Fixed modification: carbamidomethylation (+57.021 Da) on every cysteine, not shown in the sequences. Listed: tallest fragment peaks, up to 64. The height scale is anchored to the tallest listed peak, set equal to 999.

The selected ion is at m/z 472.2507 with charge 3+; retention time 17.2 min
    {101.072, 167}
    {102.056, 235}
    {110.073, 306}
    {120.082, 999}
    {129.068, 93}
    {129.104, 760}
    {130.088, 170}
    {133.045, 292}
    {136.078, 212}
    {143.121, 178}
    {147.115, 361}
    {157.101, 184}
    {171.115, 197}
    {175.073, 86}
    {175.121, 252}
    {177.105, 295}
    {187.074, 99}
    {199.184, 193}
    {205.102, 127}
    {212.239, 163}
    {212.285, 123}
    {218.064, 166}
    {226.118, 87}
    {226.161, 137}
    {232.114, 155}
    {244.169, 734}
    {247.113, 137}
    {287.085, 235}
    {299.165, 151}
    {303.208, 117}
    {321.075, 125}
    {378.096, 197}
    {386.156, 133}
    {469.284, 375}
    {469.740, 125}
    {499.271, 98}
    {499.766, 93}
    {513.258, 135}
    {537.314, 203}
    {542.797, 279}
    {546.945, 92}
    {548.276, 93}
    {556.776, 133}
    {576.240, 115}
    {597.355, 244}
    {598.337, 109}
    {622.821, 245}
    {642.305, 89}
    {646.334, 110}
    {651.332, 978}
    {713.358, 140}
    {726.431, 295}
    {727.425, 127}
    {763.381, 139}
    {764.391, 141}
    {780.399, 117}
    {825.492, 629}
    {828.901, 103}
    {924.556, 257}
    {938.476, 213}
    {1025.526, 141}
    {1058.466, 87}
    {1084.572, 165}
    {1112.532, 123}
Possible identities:
1. LGCCVVEKPQPK (99%)
PTMs: only the fixed ones
Precursor mass error: +13.7 ppm
Explained intensity: 46%
Source protein: CDC42 small effector protein 1 (CDC42SE1, Q9NRR8)
Protein positions: 8-19
Taxon: Homo sapiens
Order not shown by the fragments: E7-K8, P9-Q10
Fragment assignments:
- 147.115: y1
- 244.169: y2
- 469.284: y4
- 726.431: y6
- 825.492: y7
- 924.556: y8
- 542.797: y9++
- 622.821: y10++
- 651.332: y11++
- 171.115: b2
- 129.104: y1-H2O
- 130.088: y1-NH3
- 513.258: b9-H2O++
- 143.121: a2
- 378.096: GCC internal
- 101.072: immonium Q
- 102.056: immonium E
- 133.045: immonium C(cam)

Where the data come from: Sample species: Homo sapiens. Recorded for this sample: strain: HK-2; material: cells; treatment: sodium oxalate. Digested with trypsin. Spectra were recorded on Q Exactive using HCD fragmentation.